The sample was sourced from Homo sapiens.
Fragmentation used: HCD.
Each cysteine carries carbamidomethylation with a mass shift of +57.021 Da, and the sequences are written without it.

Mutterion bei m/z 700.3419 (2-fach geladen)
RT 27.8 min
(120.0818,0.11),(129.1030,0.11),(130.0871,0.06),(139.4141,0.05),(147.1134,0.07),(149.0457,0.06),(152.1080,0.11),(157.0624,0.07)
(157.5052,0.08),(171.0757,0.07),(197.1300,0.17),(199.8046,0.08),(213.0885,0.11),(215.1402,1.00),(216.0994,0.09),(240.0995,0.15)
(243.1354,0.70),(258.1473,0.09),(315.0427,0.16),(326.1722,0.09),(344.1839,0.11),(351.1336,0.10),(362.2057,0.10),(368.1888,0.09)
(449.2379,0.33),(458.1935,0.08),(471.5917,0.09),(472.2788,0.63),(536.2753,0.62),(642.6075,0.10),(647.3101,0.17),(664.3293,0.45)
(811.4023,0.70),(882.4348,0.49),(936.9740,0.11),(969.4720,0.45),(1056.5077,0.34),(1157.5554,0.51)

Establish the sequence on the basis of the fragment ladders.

Precursor (2+) at m/z 700.3419: neutral mass 1398.669 Da.

y series, C-terminal end first, starting from the mass of water plus a proton (19.018):
y1 147.1134: +128.0956 = K
y3 362.2057: +215.0923 = a gap (could be N + T, or Q + S, in either order)
y4 449.2379: +87.0322 = S
y5 536.2753: +87.0374 = S
y6 664.3293: +128.0540 = Q
y7 811.4023: +147.0730 = F
y8 882.4348: +71.0325 = A
y9 969.4720: +87.0372 = S
y10 1056.5077: +87.0357 = S
y11 1157.5554: +101.0477 = T
Whole peptide (MH+) minus the last y ion: 242.12 = a gap (could be E + L/I, or K + N, or N + Q, in either order)

With a proton (1.007) as the starting point, the b ladder from the N-terminus reads:
b2 243.1354: +242.1281 = a gap (could be E + L/I, or K + N, in either order)
b3 344.1839: +101.0485 = T

These singly charged ions give only part of the sequence: (242.1281 Da)TSSAFQSS(215.0923 Da)K.

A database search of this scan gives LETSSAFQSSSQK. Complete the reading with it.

LE weighs 242.127, for the gap of 242.1281.
SQ weighs 215.091, for the gap of 215.0923.
The peptide's calculated mass is 1398.663 Da.

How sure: 0.99
Labelled peaks:
F immonium	120.08
y1-H2O	129.10
y1-NH3	130.09
y1	147.11
a2	215.14
int. QS	216.10
b2	243.14
y2-NH3	258.15
b3-H2O	326.17
b3	344.18
y3	362.21
y4	449.24
y5	536.28
y6-NH3	647.31
y6	664.33
y7	811.40
y8	882.43
y9	969.47
y10	1056.51
y11	1157.56